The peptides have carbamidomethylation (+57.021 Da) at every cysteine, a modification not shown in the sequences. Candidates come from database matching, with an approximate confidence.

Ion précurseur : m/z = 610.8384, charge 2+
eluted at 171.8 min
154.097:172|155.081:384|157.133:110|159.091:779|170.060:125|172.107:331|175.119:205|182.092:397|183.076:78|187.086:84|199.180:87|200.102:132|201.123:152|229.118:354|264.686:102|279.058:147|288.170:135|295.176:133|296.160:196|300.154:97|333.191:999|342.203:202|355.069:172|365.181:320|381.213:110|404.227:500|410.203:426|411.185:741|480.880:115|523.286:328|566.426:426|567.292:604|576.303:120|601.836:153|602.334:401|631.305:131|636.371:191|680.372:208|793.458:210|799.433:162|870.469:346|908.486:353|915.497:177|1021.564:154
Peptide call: QALDLLYAWK
Reliability: high
PTMs: none | Chemical formula: C59H89N13O15 | Calculated monoisotopic mass: 1219.6601 Da | Error: +1.7 ppm | Intensity explained: 70% | Cleavages seen: 7 of 9 | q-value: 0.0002 | Protein match: DNA mismatch repair protein MutS (mutS, Q9HY08) | Residues: 843-852 | Species: Pseudomonas aeruginosa | Precursor neutral mass: 1219.662 Da | Order not shown by the fragments: Q1-A2, W9-K10
Peaks accounted for: 333.19 y2, 404.23 y3, 567.29 y4, 680.37 y5, 793.46 y6, 908.49 y7, 1021.56 y8, 200.10 b2, 182.09 b2-H2O, 183.08 b2-NH3, 295.18 b3-H2O, 296.16 b3-NH3, 410.20 b4-H2O, 411.19 b4-NH3, 523.29 b5-H2O, 636.37 b6-H2O, 799.43 b7-H2O, 870.47 b8-H2O, 172.11 a2, 601.84 precursor-H2O 2+, 201.12 int(LD-CO), 229.12 int(LD), 300.15 int(ALD), 342.20 int(LDL), 159.09 imm(W)

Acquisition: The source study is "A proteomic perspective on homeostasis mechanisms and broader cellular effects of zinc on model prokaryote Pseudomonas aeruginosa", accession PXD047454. The biological source of the sample is Pseudomonas aeruginosa PAO1. The digestion used trypsin. Measurements were performed with Q Exactive as the instrument.